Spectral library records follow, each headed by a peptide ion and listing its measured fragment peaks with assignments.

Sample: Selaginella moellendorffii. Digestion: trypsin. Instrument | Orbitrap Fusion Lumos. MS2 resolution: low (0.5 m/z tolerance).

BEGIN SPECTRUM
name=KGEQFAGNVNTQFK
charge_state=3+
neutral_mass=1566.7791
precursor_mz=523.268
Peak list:
219.31 (9)
247.28 (11)
331.32 (10) "b6^2"
368.63 (8) "y6^2"
384.97 (7)
417.01 (20) "b8^2 or y7-H2O^2"
423.04 (9)
425.80 (9) "y7^2"
443.58 (8)
452.49 (22)
457.99 (9)
466.45 (94) "b9^2"
467.40 (7)
482.27 (8)
488.37 (7)
494.16 (6)
499.44 (16)
500.42 (7)
505.51 (18)
506.47 (15)
507.36 (7)
510.68 (10)
511.88 (100)
513.18 (13)
514.05 (55)
514.89 (42)
516.71 (12)
517.45 (12) "precursor-H2O^3"
547.45 (20)
570.23 (12)
590.50 (8)
619.50 (19)
620.55 (11)
625.53 (16)
629.55 (10)
637.49 (75) "y5"
638.47 (26) "y5 iso1"
640.50 (11)
643.86 (7)
661.42 (12) "b6"
662.66 (9)
663.52 (15)
674.66 (24)
683.15 (64)
684.06 (10)
698.74 (46)
699.47 (12)
702.77 (7)
703.62 (7)
711.65 (20) "b13^2 or y13-H2O^2"
712.47 (7)
717.58 (13)
718.51 (9)
719.55 (9)
736.57 (8) "y6"
740.84 (9)
763.57 (7)
798.53 (55)
799.52 (35)
800.55 (9)
832.63 (28)
833.55 (14)
846.71 (7)
931.72 (7)
END SPECTRUM
How sure: near certain

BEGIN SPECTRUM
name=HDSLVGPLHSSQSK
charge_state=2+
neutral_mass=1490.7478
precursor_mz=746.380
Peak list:
253.18 (17) "b2"
536.48 (16) "y5"
552.46 (15) "b5"
590.94 (13)
673.46 (37) "y6"
677.93 (22) "y13^2"
680.15 (17)
687.10 (13)
688.35 (24)
688.99 (21)
691.06 (13)
697.33 (18)
698.22 (14)
699.75 (15)
701.77 (16)
702.68 (18)
705.26 (12)
706.86 (25)
707.55 (15)
711.67 (36)
712.55 (33)
713.27 (39)
714.30 (99)
716.09 (48)
717.74 (40)
719.27 (12)
720.74 (31)
722.02 (36)
724.02 (22)
724.71 (26)
725.84 (31)
727.08 (33)
727.74 (53)
728.66 (100)
729.71 (74)
730.40 (35)
731.46 (36)
732.13 (15)
733.27 (41)
734.18 (62)
736.22 (23)
737.32 (99) "precursor-H2O^2"
738.00 (79)
778.80 (13)
781.89 (14)
814.19 (16)
825.17 (14)
826.43 (16)
857.55 (12)
867.78 (16)
875.68 (15)
883.76 (14) "y8"
901.57 (17)
923.47 (12)
940.72 (59) "y9"
941.61 (13) "y9 iso1"
947.53 (14)
953.45 (16)
971.53 (14)
1039.87 (28) "y10"
1221.94 (12)
1239.96 (23) "y12"
1240.98 (18) "y12 iso1"
1355.07 (18) "y13"
END SPECTRUM
How sure: near certain

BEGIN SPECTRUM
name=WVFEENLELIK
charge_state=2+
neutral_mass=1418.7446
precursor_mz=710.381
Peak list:
241.21 (4)
258.18 (12) "a2"
286.24 (12) "b2"
287.29 (2)
373.40 (4) "y3"
433.36 (3) "b3"
502.53 (6) "y4"
558.68 (3)
562.46 (4) "b4"
568.07 (11) "y9^2"
615.64 (4) "y5"
642.51 (4)
657.59 (4)
674.32 (3)
679.39 (3)
680.50 (2)
684.15 (2)
688.22 (3)
689.79 (4)
691.55 (4) "b5"
692.71 (9)
693.57 (10)
697.17 (3)
698.22 (3)
699.20 (5)
700.27 (3)
701.43 (9) "precursor-H2O^2"
702.28 (21)
729.66 (8) "y6"
730.64 (4) "y6 iso1"
820.82 (4)
858.69 (14) "y7"
859.73 (8) "y7 iso1"
860.70 (3)
901.66 (4) "b7-NH3"
902.60 (3)
907.83 (6)
915.85 (4)
916.85 (3)
918.71 (3) "b7"
935.93 (3)
959.83 (4)
978.84 (3)
987.80 (17) "y8"
988.78 (14)
989.70 (4)
1030.74 (4) "b8-NH3"
1031.68 (3) "b8-NH3 iso1"
1047.74 (3) "b8"
1048.76 (3)
1134.91 (100) "y9"
1135.87 (81) "y9 iso1"
1136.83 (20)
1143.78 (4) "b9-NH3"
1144.79 (4)
1160.82 (4) "b9"
1161.84 (3) "b9 iso1"
1164.93 (3)
1233.95 (3) "y10"
1256.88 (5) "b10-NH3"
1257.90 (5) "b10-NH3 iso1"
1273.88 (9) "b10"
1274.91 (8) "b10 iso1"
1275.83 (3)
END SPECTRUM
How sure: near certain

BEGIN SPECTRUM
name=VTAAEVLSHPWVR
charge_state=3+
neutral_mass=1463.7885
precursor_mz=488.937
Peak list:
173.13 (2)
201.17 (5) "b2"
343.33 (1)
391.38 (2)
416.59 (1)
422.46 (1)
434.87 (1)
448.02 (2) "y7^2"
456.21 (1)
471.36 (1)
472.69 (3)
473.44 (2)
474.50 (2)
476.41 (1)
477.37 (1)
479.25 (2)
480.15 (2)
481.23 (3)
482.94 (6)
497.57 (2) "y8^2"
536.57 (1)
557.54 (2) "y4"
562.25 (9) "y9^2"
571.51 (1) "b6"
580.45 (1)
597.68 (15) "y10^2"
598.55 (1)
633.24 (100) "y11^2"
634.08 (10)
674.67 (1)
683.75 (21) "y12^2"
684.57 (3)
688.77 (12)
689.66 (2)
693.55 (5)
777.57 (2)
END SPECTRUM
How sure: near certain

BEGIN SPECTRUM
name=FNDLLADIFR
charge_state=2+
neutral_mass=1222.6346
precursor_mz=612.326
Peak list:
262.18 (9) "b2"
322.29 (11) "y2"
343.33 (8)
377.20 (21) "b3"
435.34 (17) "y3"
445.35 (6)
456.45 (5)
462.35 (18) "a4"
473.44 (8) "b4-NH3"
490.40 (26) "b4"
491.45 (5) "b4 iso1"
500.74 (4)
522.04 (4)
530.66 (4)
531.58 (5)
550.51 (33) "y4"
551.58 (12) "y4 iso1"
558.48 (8)
573.75 (7)
574.46 (6)
575.47 (11) "a5"
576.59 (6)
580.09 (4)
581.30 (7)
584.50 (4)
585.57 (11)
586.44 (15) "b5-NH3"
587.43 (10)
589.77 (11)
590.52 (7)
594.15 (23)
595.10 (22)
596.88 (4)
597.65 (8)
599.80 (15)
600.58 (10)
601.28 (10)
602.62 (34)
603.61 (92) "precursor-H2O^2"
604.51 (11)
621.49 (100) "y5"
622.49 (28) "y5 iso1"
647.62 (8)
657.55 (9) "b6-NH3"
674.46 (19) "b6"
675.47 (5) "b6 iso1"
687.49 (5)
690.53 (4)
724.84 (5)
734.58 (88) "y6"
735.59 (25) "y6 iso1"
753.59 (5)
789.51 (9) "b7"
845.00 (5)
847.66 (32) "y7"
848.70 (11) "y7 iso1"
881.76 (5)
902.77 (10)
962.76 (46) "y8"
963.76 (24) "y8 iso1"
996.69 (10)
1000.86 (4)
1049.82 (7) "b9"
1076.80 (6) "y9"
END SPECTRUM
How sure: near certain